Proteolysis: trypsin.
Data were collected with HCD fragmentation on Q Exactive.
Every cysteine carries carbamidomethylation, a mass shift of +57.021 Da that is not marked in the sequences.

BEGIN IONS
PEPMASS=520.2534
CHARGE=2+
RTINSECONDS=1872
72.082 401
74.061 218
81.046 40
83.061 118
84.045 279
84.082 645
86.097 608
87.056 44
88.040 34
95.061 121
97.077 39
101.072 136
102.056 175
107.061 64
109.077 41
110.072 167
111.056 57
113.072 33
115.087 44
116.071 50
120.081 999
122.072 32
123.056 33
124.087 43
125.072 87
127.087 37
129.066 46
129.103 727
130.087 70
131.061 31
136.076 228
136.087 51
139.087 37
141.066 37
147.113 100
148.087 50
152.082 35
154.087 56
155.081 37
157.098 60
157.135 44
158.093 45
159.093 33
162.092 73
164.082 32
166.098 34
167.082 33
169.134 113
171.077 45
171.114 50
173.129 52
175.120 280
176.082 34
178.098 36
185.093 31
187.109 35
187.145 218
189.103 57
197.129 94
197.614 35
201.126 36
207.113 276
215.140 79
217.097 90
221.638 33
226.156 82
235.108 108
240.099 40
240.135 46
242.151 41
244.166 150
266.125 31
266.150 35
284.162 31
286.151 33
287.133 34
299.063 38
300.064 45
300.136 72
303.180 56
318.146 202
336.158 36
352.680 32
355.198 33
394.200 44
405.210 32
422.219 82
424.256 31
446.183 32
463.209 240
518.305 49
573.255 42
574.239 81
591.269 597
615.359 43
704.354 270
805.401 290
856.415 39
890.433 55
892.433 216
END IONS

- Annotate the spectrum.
  y1 at 175.12, y2 at 303.18, y3 at 463.21, y4 at 591.27, y5 at 704.35, y5^2 at 352.68, y6 at 805.40, y7 at 892.43, b2 at 235.11, b3 at 336.16, y1-NH3 at 158.09, y2-NH3 at 286.15, y3-NH3 at 446.18, y4-H2O at 573.26, y4-NH3 at 574.24, y6-H2O^2 at 394.20, b2-H2O at 217.10, b3-H2O at 318.15, a2 at 207.11, int(TI-CO) at 187.15, int(TI-H2O) at 197.13, int(TI) at 215.14, int(IQ) at 242.15, immonium T at 74.06, immonium Q-NH3 at 84.05, immonium L/I at 86.10, immonium Q at 101.07, immonium F at 120.08

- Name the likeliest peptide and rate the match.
  FSTIQCQR
Confidence in the match: 0.99

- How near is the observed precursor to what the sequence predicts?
  From the calculated m/z, 520.2531, an error of +0.6 ppm follows.

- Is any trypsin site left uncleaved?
  There are none.